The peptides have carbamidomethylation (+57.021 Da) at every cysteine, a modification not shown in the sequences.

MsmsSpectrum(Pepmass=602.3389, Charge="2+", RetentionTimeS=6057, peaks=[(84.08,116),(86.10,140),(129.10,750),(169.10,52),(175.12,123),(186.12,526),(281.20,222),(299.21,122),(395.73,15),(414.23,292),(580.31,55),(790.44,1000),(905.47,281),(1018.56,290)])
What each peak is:
| m/z | ion |
|---|---|
| 84.08 | Imm-K-NH3 |
| 86.10 | Imm-L/I |
| 169.10 | b2-NH3 |
| 175.12 | y1 |
| 186.12 | b2 |
| 281.20 | b3-H2O |
| 299.21 | b3 |
| 395.73 | y6++ |
| 414.23 | b4 |
| 580.31 | y4 |
| 790.44 | y6 |
| 905.47 | y7 |
| 1018.56 | y8 |
Ranking: {"GKLDPIYIER": "99%"}
PTMs: none | Chemical formula: C55H90N14O16 | Taxon: Pseudomonas putida | Measured neutral mass: 1202.663 Da | Stretches of unproven order: G1-K2, P5-I6, Y7-E9

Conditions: Sample species: Pseudomonas putida KT2440. Recorded for this sample: strain: PaW85 (KT2440 isogenic); material: whole cells; genotype: rluA deletion; medium: M9 glucose + casamino acids; time: mid-log phase. Protease for the digest: trypsin. Acquisition was done on LTQ Orbitrap XL.